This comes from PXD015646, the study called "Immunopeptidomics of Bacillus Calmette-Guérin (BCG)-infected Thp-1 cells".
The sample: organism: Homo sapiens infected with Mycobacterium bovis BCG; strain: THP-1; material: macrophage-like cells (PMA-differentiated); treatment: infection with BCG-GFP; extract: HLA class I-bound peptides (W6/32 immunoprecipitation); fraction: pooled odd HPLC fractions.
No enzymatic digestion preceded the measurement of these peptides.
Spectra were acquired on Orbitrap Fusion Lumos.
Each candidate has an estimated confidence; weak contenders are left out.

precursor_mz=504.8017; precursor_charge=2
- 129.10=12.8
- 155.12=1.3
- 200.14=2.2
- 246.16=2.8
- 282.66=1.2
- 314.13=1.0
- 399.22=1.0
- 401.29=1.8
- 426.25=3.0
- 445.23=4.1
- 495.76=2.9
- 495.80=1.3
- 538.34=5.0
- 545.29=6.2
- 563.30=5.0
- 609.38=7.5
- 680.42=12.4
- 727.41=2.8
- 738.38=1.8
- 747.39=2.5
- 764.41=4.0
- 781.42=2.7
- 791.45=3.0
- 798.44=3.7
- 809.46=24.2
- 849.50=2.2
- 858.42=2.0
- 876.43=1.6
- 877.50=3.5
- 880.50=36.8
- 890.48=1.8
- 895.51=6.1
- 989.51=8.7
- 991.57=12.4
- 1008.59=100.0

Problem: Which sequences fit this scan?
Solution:
- KAEAAHRIL (prob. 99%)

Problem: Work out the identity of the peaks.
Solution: 1008.59 p, 880.50 y8, 809.46 y7, 680.42 y6, 609.38 y5, 538.34 y4, 764.41 b7, 877.50 b8, 791.45 y7-H2O, 747.39 b7-NH3, 849.50 a8, 200.14 b2, 401.29 y3, 495.80 p-H2O^2

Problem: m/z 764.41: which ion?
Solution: The peak at m/z 764.41 is b7: the first 7 residues (KAEAAHR), charge 1+.